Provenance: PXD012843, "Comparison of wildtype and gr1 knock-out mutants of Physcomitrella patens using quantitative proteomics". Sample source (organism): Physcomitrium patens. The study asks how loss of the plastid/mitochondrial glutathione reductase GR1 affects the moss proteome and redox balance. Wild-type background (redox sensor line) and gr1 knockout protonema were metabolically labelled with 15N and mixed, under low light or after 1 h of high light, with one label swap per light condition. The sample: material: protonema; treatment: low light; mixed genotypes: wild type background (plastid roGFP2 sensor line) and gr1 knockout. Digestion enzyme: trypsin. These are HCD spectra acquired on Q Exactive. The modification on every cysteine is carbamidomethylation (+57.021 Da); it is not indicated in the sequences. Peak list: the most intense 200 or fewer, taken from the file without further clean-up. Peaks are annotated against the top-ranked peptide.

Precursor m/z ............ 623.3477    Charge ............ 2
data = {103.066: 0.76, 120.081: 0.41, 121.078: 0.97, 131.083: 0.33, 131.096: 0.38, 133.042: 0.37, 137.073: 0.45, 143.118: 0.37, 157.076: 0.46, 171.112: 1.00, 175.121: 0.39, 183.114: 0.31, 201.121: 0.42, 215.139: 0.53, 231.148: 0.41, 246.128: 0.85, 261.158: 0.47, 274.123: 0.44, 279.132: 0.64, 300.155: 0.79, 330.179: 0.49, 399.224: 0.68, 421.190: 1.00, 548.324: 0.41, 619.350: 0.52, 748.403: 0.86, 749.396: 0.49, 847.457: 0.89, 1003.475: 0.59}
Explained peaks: 279.132 [y2 +PY], 548.324 [y4 +LR], 619.350 [y5 +A], 748.403 [y6 +E], 847.457 [y7 +V], 171.112 [b2 +VA], 300.155 [b3 +E], 399.224 [b4 +V], 143.118 [a2]
Hits:
  VAEVVEALRPY 99%
Modified residues: none | Cleavages seen: 7 of 10 | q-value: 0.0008 | Taxon: Physcomitrium patens | Neutral mass: 1244.681 Da | Peptide ends: one end was not made by the enzyme | Stretches of unproven order: V1-A2, L8-R9, P10-Y11